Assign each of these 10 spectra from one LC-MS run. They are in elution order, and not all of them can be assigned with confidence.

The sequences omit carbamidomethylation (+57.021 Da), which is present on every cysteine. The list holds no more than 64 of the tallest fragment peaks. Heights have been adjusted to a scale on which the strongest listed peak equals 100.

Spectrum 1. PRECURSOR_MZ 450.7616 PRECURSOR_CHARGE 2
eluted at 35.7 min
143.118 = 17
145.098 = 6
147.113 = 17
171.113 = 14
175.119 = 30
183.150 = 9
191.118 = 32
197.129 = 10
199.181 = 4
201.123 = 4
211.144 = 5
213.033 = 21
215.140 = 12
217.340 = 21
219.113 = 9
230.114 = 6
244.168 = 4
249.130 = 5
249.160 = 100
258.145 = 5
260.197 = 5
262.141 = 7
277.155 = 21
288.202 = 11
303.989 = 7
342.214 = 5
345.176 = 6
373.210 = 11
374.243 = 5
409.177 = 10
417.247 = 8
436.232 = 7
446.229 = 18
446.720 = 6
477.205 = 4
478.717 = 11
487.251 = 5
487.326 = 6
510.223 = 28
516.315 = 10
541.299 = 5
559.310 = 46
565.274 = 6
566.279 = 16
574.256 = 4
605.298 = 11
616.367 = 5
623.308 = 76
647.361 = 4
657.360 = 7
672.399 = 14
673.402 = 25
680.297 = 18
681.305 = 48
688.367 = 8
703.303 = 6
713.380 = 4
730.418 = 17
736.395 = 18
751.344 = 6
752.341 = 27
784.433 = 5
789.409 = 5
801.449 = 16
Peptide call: VANELNLK
Confidence: 0.99
Modifications: none
Mass error: +1.1 ppm
Cleavages seen: 7 of 7
Protein's organism: Bos taurus
Order taken from the database: none
Fragment ions:
| m/z | ion |
|---|---|
| 143.118 | a2 |
| 147.113 | y1 |
| 171.113 | b2 |
| 244.168 | y4^2 |
| 260.197 | y2 |
| 374.243 | y3 |
| 487.326 | y4 |
| 616.367 | y5 |
| 713.380 | y6-NH3 |
| 730.418 | y6 |
| 736.395 | b7-H2O |
| 801.449 | y7 |
Likely also present: FADEFNR, charge 2, m/z 449.71; its peaks: y1 175.119, b2 219.113, y3 436.232, y4 565.274, y5 680.297, y6 751.344

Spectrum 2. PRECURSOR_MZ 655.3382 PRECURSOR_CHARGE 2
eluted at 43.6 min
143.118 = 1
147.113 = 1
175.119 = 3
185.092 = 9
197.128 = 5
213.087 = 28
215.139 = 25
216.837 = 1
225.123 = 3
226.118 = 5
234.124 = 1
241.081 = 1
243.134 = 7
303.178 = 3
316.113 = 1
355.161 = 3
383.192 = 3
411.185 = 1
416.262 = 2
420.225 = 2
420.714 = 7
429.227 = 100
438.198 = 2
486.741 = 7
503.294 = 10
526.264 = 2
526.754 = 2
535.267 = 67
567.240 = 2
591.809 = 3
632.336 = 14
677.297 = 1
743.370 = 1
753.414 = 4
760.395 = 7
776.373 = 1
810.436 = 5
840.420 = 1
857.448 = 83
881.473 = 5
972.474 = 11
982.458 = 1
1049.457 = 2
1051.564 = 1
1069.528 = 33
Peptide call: EEGIAGPPPDSLK
Confidence: 0.40
Alternatives: SPPQPPRPDYR (prob. 0.20); something else (prob. 0.40)
Fragment ions under the best match:
| m/z | ion |
|---|---|
| 147.113 | y1 |
| 241.081 | b2-H2O |
| 316.113 | b3 |
| 411.185 | b4-H2O |
| 753.414 | y7 |
| 810.436 | y8 |
| 881.473 | y9 |

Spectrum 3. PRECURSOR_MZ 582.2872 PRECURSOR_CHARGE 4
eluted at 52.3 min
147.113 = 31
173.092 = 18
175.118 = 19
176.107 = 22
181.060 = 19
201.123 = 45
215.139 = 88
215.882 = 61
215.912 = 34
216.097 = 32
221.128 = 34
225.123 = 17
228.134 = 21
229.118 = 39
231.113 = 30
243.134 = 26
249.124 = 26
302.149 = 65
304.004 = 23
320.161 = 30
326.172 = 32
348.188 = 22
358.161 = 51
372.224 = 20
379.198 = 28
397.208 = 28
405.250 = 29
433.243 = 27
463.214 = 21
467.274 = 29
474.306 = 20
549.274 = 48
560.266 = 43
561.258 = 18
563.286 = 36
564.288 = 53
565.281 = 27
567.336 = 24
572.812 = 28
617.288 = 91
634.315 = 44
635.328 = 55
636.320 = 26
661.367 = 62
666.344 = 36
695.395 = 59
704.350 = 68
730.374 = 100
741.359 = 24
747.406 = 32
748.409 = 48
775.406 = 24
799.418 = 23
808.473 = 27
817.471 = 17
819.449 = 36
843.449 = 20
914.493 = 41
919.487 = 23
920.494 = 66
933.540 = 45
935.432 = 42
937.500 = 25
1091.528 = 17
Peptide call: SQDTADRPPPAVYEHLGYGPR
Confidence: 0.90
Modifications: none
Mass error: +2.5 ppm
Cleavages seen: 5 of 20
Protein's organism: Bos taurus
Order taken from the database: S1-Q2, D3-V12, Y13-E14, H15-L16, G17-P20
Fragment ions:
| m/z | ion |
|---|---|
| 175.118 | y1 |
| 216.097 | b2 |
| 549.274 | y5 |
| 704.350 | y19^3 |
| 799.418 | y7 |
| 1091.528 | y9 |
Likely also present: EITALAPSTMK, charge 2, m/z 581.31; its peaks: y1 147.113, b2 243.134, y3 379.198, y5 563.286, y7 747.406, y9 919.487

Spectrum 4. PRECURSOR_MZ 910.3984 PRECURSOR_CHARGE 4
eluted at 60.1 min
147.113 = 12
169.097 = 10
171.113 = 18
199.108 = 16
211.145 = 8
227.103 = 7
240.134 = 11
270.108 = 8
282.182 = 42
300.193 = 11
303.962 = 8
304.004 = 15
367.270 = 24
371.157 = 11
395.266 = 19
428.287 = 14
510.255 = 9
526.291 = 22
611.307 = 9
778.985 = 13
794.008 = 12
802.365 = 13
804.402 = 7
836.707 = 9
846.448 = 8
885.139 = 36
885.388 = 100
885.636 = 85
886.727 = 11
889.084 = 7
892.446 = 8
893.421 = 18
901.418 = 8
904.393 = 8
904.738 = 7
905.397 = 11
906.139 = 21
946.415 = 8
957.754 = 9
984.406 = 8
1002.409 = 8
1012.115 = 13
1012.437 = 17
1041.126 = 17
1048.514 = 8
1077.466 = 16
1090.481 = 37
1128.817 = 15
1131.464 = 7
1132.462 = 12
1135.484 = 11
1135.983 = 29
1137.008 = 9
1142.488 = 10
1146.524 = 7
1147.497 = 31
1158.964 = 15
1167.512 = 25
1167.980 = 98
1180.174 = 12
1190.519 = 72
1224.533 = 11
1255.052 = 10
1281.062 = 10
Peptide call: TPGDFSYAYEKPETTTRSPDEEGYDYEAYEK
Confidence: 0.90
Modifications: none
Mass error: +3.1 ppm
Cleavages seen: 13 of 30
Protein's organism: Bos taurus
Order taken from the database: G3-D4, A8-Y9, P12-E13, T14-D25, Y26-E27, A28-E30
Fragment ions:
| m/z | ion |
|---|---|
| 147.113 | y1 |
| 171.113 | a2 |
| 199.108 | b2 |
| 270.108 | internal PGD |
| 371.157 | b4 |
| 510.255 | y4 |
| 794.008 | y20^3 |
| 802.365 | y6 |
| 836.707 | y21^3 |
| 885.139 | y30^4 |
| 885.388 | y30^4+i |
| 885.636 | y30^4+2i |
| 906.139 | p-NH3^4 |
| 946.415 | b25^3 |
| 957.754 | y24^3 |
| 984.406 | b9-H2O |
| 1002.409 | b9 |
| 1012.115 | y25^3 |
| 1041.126 | y26^3 |
| 1077.466 | y18^2 |
| 1131.464 | b10 |
| 1147.497 | y29^3 |
| 1190.519 | y20^2 |

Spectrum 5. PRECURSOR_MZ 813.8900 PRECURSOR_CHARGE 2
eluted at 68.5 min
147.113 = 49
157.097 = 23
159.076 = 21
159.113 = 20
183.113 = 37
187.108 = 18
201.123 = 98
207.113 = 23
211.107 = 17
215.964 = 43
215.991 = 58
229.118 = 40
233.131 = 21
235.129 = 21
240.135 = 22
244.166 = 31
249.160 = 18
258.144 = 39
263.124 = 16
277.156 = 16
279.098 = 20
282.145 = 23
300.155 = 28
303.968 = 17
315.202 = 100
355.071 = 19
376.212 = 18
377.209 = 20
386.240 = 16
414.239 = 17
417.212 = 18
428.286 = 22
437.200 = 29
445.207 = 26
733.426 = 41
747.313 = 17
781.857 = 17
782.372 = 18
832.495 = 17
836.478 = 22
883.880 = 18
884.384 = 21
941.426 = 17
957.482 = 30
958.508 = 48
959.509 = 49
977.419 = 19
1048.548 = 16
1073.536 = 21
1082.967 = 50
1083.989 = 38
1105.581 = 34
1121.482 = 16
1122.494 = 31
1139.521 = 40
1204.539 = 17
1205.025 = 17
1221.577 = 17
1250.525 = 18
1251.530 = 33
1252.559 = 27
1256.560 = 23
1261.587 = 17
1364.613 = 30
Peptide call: SAESM[Oxidation]SDAVSAFLPAK
Confidence: 0.90
Modifications: oxidation on M5
Mass error: +2.9 ppm
Cleavages seen: 7 of 15
Protein's organism: Bos taurus
Order taken from the database: S1-A2, E3-M5, S6-A8, S10-F12, P14-A15
Fragment ions:
| m/z | ion |
|---|---|
| 147.113 | y1 |
| 159.076 | b2 |
| 201.123 | y2-NH3 |
| 240.135 | internal AVS-H2O |
| 258.144 | internal AVS |
| 315.202 | y3 |
| 428.286 | y4 |
| 733.426 | y7 |
| 832.495 | y8 |
| 1105.581 | y11 |

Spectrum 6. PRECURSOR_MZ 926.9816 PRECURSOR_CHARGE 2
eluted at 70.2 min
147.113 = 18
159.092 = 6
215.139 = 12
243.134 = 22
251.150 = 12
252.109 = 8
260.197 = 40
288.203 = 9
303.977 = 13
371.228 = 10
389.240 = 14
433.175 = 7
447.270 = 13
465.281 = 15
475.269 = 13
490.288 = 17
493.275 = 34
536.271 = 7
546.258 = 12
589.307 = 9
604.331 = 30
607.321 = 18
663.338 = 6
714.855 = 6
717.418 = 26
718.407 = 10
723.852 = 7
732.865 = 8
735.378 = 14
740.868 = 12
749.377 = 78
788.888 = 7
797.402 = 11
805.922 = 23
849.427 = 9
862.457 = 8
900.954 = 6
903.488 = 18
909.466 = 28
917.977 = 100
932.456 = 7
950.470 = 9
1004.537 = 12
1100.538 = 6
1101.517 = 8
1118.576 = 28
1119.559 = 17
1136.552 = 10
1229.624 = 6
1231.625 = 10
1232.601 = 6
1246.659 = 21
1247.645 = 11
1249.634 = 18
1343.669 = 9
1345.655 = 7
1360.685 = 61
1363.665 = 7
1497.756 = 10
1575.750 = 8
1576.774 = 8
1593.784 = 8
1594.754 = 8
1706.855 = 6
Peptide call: ELLHNQNTWLNTELK
Confidence: 0.99
Modifications: none
Mass error: +0.4 ppm
Cleavages seen: 14 of 14
Protein's organism: Bos taurus
Order taken from the database: none
Fragment ions:
| m/z | ion |
|---|---|
| 147.113 | y1 |
| 159.092 | immonium W |
| 215.139 | a2 |
| 243.134 | b2 |
| 251.150 | internal LH |
| 252.109 | internal HN |
| 260.197 | y2 |
| 371.228 | y3-H2O |
| 389.240 | y3 |
| 465.281 | a4 |
| 475.269 | b4-H2O |
| 490.288 | y4 |
| 493.275 | b4 |
| 589.307 | b5-H2O |
| 604.331 | y5 |
| 607.321 | b5 |
| 717.418 | y6 |
| 723.852 | b12-H2O^2 |
| 732.865 | b12^2 |
| 735.378 | b6 |
| 740.868 | y12-NH3^2 |
| 749.377 | y12^2 |
| 805.922 | y13^2 |
| 849.427 | b7 |
| 862.457 | y14^2 |
| 903.488 | y7 |
| 917.977 | p-H2O^2 |
| 932.456 | b8-H2O |
| 950.470 | b8 |
| 1004.537 | y8 |
| 1118.576 | y9 |
| 1136.552 | b9 |
| 1229.624 | y10-NH3 |
| 1231.625 | b10-H2O |
| 1232.601 | b10-NH3 |
| 1246.659 | y10 |
| 1249.634 | b10 |
| 1343.669 | y11-NH3 |
| 1345.655 | b11-H2O |
| 1360.685 | y11 |
| 1363.665 | b11 |
| 1497.756 | y12 |
| 1575.750 | b13-H2O |
| 1593.784 | b13 |
| 1706.855 | b14 |

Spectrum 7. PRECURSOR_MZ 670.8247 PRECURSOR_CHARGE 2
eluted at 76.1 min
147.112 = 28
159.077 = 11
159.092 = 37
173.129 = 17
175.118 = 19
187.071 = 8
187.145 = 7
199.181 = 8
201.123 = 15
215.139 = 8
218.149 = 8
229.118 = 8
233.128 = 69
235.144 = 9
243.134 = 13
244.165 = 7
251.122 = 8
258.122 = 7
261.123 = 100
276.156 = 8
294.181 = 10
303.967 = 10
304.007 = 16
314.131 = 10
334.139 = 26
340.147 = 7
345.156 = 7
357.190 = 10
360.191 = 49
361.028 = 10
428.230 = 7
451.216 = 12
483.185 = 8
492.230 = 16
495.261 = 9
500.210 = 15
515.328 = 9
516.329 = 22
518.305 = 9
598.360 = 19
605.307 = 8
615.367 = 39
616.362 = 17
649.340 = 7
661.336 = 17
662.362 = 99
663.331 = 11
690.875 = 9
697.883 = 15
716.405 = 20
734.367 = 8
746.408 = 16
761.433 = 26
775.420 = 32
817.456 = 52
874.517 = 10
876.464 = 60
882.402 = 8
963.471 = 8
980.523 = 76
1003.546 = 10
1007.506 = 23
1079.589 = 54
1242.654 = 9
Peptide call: ADFMTLGLSEEK
Confidence: 0.99
Modifications: none
Mass error: +1.4 ppm
Cleavages seen: 8 of 11
Protein's organism: Bos taurus
Order taken from the database: A1-D2, L6-G7, S9-E10
Fragment ions:
| m/z | ion |
|---|---|
| 147.112 | y1 |
| 159.077 | a2 |
| 187.071 | b2 |
| 276.156 | y2 |
| 334.139 | b3 |
| 492.230 | y4 |
| 605.307 | y5 |
| 775.420 | y7 |
| 876.464 | y8 |
| 1007.506 | y9 |

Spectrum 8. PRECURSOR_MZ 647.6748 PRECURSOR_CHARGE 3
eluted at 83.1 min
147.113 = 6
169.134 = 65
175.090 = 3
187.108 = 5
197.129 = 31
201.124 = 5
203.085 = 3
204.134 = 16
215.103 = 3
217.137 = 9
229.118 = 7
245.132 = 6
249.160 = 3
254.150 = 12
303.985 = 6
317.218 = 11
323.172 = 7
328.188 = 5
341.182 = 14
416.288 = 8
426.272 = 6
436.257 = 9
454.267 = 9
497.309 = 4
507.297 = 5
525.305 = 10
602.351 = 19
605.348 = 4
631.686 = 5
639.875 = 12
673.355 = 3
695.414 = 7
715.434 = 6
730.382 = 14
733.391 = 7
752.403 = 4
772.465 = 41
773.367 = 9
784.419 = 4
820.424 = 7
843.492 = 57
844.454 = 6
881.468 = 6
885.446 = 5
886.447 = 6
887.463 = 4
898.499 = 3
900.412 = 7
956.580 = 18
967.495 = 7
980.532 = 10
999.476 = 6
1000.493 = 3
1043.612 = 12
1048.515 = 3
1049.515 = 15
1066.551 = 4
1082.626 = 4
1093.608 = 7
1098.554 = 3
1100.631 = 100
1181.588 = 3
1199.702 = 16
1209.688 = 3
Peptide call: LPDM[Oxidation]LNAEVVLGNVQNAK
Confidence: 0.90
Modifications: oxidation on M4
Mass error: -0.6 ppm
Cleavages seen: 6 of 17
Protein's organism: Bos taurus
Order taken from the database: L1-E8, N13-A17
Fragment ions:
| m/z | ion |
|---|---|
| 147.113 | y1 |
| 201.124 | y2-NH3 |
| 673.355 | y6 |
| 730.382 | y7 |
| 900.412 | b8 |
| 999.476 | b9 |
| 1098.554 | b10 |

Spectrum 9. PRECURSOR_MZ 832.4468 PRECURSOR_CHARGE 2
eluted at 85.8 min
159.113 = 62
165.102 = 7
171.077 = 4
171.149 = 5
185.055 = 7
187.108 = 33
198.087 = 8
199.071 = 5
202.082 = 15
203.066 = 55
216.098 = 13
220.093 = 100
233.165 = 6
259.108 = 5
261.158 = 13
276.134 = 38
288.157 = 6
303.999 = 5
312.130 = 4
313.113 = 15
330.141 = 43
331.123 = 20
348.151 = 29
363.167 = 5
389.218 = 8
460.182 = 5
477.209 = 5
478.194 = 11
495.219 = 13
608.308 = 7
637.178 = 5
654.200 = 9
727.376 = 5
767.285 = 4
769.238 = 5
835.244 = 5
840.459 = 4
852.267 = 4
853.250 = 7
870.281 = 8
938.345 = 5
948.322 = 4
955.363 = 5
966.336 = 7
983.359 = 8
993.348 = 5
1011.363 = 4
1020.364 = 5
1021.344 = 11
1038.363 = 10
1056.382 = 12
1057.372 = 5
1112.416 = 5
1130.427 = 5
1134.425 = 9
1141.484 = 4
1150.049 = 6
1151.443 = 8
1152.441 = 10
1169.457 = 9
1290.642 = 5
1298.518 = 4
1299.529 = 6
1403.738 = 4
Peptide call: MAALDREVQYLLNK
Confidence: 0.60
Alternatives: something else (prob. 0.40)
Fragment ions:
| m/z | ion |
|---|---|
| 261.158 | y2 |
| 1290.642 | b11 |
| 1403.738 | b12 |

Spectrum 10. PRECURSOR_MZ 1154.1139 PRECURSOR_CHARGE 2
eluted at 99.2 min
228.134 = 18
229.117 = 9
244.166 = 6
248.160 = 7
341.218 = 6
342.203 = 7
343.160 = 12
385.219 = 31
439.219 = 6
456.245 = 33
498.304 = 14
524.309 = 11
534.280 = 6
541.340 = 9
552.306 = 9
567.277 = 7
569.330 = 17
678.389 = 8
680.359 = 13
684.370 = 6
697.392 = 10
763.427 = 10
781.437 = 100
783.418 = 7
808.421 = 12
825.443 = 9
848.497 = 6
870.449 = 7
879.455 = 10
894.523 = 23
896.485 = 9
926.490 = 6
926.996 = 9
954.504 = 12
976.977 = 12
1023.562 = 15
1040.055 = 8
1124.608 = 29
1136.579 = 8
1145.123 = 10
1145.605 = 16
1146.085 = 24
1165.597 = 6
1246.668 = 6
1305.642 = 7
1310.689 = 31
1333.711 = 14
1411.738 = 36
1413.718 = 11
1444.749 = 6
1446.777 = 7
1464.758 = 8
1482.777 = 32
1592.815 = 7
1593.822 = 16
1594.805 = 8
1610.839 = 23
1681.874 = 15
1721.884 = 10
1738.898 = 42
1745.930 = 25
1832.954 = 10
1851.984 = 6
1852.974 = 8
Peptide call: LDLNLGAQATWTELPWLHTK
Confidence: 0.99
Modifications: none
Mass error: +3.2 ppm
Cleavages seen: 16 of 19
Protein's organism: Bos taurus
Order taken from the database: L1-D2, P15-W16, T19-K20
Fragment ions:
| m/z | ion |
|---|---|
| 228.134 | internal LN |
| 229.117 | b2 |
| 248.160 | y2 |
| 341.218 | internal LNL |
| 342.203 | b3 |
| 343.160 | internal DLN |
| 385.219 | y3 |
| 439.219 | b4-NH3 |
| 456.245 | b4 |
| 498.304 | y4 |
| 534.280 | internal PWLH |
| 552.306 | b5-NH3 |
| 569.330 | b5 |
| 680.359 | b7-NH3 |
| 697.392 | b7 |
| 763.427 | y6-H2O |
| 781.437 | y6 |
| 808.421 | b8-NH3 |
| 825.443 | b8 |
| 879.455 | b9-NH3 |
| 894.523 | y7 |
| 896.485 | b9 |
| 926.490 | y16^2 |
| 926.996 | y16^2+i |
| 1023.562 | y8 |
| 1040.055 | y18^2 |
| 1124.608 | y9 |
| 1145.605 | p-NH3^2 |
| 1165.597 | b11-H2O |
| 1310.689 | y10 |
| 1411.738 | y11 |
| 1413.718 | b13 |
| 1464.758 | y12-H2O |
| 1482.777 | y12 |
| 1592.815 | y13-H2O |
| 1593.822 | y13-NH3 |
| 1610.839 | y13 |
| 1681.874 | y14 |
| 1721.884 | y15-NH3 |
| 1738.898 | y15 |
| 1851.984 | y16 |
| 1852.974 | y16+i |

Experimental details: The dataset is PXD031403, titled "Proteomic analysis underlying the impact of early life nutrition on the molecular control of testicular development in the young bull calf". The sample was prepared from Bos taurus. Sample conditions: material: testes parenchyma. The enzyme used for digestion was trypsin. Mass spectrometer: Q Exactive. Fragmentation method: HCD.